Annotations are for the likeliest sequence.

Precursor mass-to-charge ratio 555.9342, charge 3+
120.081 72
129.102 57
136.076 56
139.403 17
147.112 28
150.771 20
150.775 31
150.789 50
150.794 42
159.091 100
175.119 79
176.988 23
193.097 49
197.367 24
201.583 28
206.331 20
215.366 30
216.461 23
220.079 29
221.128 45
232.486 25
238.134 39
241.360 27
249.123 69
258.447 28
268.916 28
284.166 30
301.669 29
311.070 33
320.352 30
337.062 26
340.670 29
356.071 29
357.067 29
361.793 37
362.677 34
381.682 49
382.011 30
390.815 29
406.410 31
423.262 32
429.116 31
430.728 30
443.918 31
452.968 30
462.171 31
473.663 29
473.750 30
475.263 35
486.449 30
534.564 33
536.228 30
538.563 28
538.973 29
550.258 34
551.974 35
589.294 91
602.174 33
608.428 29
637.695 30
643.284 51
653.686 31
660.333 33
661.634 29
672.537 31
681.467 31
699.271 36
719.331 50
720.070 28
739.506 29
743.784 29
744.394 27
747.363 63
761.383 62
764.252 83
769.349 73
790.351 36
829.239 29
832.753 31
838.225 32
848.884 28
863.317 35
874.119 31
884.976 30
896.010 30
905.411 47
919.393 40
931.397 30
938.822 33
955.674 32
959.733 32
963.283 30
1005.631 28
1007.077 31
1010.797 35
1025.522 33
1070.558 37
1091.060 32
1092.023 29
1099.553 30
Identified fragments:
* 175.119 = y1 +R
* 475.263 = y4 +GKD
* 238.134 = y4(2+)
* 719.331 = y6 +ED
* 905.411 = y7 +W
* 769.349 = y13(2+)
* 761.383 = b7
* 550.258 = prec-NH3(3+)
* 136.076 = Y immonium
* 159.091 = W immonium
Proposed peptide: KPDGSYLWEDGKDR [0.90]
PTMs: none; Chemical formula: C73H108N20O25; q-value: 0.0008; From protein: CBM20 domain-containing protein (CHLRE_03g183300v5, A0A2K3DXV4); Organism: Chlamydomonas reinhardtii; Observed mass: 1664.781 Da; Stretches of unproven order: P2-L7, E9-D10, G11-D13

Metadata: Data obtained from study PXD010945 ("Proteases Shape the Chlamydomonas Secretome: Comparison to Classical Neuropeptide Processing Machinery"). The sample analysed here came from Chlamydomonas reinhardtii. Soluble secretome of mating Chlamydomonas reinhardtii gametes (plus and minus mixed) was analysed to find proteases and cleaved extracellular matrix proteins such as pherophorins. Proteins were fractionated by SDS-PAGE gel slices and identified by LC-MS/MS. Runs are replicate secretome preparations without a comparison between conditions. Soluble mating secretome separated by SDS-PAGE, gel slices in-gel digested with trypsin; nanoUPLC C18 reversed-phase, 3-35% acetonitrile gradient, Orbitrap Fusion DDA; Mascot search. Sample details: material: soluble secretome of mating gametes; extract: SDS-PAGE gel slice, tryptic digest. Digestion: trypsin. MS used: Orbitrap Fusion.